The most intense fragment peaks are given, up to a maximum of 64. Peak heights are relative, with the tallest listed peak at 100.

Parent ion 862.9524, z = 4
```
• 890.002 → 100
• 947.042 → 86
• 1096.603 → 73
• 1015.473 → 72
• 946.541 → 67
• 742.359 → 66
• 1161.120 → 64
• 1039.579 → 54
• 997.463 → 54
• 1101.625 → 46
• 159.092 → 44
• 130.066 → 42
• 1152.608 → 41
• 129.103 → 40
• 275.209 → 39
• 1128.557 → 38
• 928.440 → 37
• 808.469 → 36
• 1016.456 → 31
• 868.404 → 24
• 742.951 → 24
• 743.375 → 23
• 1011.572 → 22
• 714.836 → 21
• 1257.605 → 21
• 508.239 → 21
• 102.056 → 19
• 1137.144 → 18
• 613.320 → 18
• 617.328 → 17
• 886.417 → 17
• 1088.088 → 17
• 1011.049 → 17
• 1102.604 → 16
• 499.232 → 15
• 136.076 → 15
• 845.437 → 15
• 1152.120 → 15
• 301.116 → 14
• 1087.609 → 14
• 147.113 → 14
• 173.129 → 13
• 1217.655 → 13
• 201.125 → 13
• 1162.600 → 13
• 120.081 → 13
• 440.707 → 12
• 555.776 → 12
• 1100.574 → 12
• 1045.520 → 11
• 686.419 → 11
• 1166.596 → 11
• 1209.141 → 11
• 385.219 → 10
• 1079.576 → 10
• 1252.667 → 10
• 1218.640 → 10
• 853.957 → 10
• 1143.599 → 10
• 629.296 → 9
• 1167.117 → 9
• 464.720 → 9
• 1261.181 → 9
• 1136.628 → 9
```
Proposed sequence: RPMDIEWSIENGEIYMLQARPITTLTDKK, 99%
Molecular formula: C152H246N40O47S2
Intensity explained: 73%
Bond coverage: 14 of 28
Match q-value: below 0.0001
Species: Methanococcus maripaludis
Observed mass: 3447.780 Da
Order not fixed by the main ion series: R1-I5, L17-D27
Peak labels: 102.056: E immonium, 129.103: y1-H2O, 136.076: Y immonium, 147.113: y1, 159.092: W immonium, 173.129: internal SI-CO, 201.125: internal SI, 275.209: y2, 301.116: internal ENG, 464.720: b7++, 499.232: b8-H2O++, 508.239: b8++, 555.776: b9-H2O++, 613.320: b5, 629.296: b10++, 714.836: b12++, 742.359: b6, 742.951: y13++, 808.469: y14++, 890.002: y15++, 928.440: b7, 946.541: y16++, 947.042: y16++ isotope, 997.463: b8-H2O, 1015.473: b8, 1039.579: y18++, 1088.088: y19-NH3++, 1096.603: y19++, 1128.557: b9, 1152.120: y20-H2O++, 1152.608: y20-NH3++, 1161.120: y20++, 1209.141: y21-NH3++, 1217.655: y21++, 1252.667: y22-NH3++, 1257.605: b10, 1261.181: y22++

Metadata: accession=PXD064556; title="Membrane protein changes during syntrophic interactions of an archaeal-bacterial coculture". The study's record names Nitratidesulfovibrio vulgaris str. Hildenborough and Methanococcus maripaludis S2. Sample conditions: material: whole cells; medium: CCMA medium, anaerobic, 37 °C; time: stationary phase. Proteins were digested with trypsin. Instrument = Orbitrap Exploris 480; fragmentation = HCD.